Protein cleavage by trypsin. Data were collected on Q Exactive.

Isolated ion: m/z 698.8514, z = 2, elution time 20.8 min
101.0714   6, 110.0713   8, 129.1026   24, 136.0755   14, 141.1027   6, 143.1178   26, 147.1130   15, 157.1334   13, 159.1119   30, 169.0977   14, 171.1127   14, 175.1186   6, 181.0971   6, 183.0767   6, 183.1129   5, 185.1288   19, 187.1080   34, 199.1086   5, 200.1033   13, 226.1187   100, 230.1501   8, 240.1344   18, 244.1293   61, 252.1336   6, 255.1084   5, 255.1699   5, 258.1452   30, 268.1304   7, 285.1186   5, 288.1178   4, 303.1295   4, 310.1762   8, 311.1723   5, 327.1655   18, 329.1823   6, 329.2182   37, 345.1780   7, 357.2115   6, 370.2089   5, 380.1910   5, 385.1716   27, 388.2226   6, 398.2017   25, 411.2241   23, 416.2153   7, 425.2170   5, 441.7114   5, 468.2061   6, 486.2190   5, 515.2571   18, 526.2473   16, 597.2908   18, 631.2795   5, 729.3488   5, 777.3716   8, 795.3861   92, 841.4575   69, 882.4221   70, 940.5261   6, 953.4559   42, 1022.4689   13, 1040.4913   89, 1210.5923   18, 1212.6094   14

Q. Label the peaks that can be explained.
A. 147.1130 y1, 310.1762 y2, 411.2241 y3, 526.2473 y4, 597.2908 y5, 795.3861 y7, 398.2017 y7++, 882.4221 y8, 441.7114 y8++, 953.4559 y9, 1040.4913 y10, 1210.5923 y12, 187.1080 b2, 244.1293 b3, 357.2115 b4, 129.1026 y1-H2O, 777.3716 y7-H2O, 1022.4689 y10-H2O, 169.0977 b2-H2O, 226.1187 b3-H2O, 159.1119 a2, 329.2182 a4, 143.1178 GL-CO internal, 171.1127 GL internal, 181.0971 PT-H2O internal, 199.1086 PT internal, 240.1344 SGL-H2O internal, 258.1452 SGL internal, 288.1178 TAD internal, 329.1823 GLSA internal, 345.1780 SGLS internal, 385.1716 PTAD internal, 486.2190 PTADT internal, 136.0755 Y immonium

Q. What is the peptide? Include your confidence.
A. VSGLSASPTADTYK
Estimated probability: 99%

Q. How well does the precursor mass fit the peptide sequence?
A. Taking 698.8514 as the calculated m/z, the error equals +0.1 ppm.

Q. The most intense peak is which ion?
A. m/z 226.1187 = b3-H2O; the first 3 residues (VSG), charge 1+ after loss of water.

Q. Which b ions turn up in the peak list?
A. b2, b3 and b4.

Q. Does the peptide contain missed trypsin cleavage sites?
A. The peptide contains none.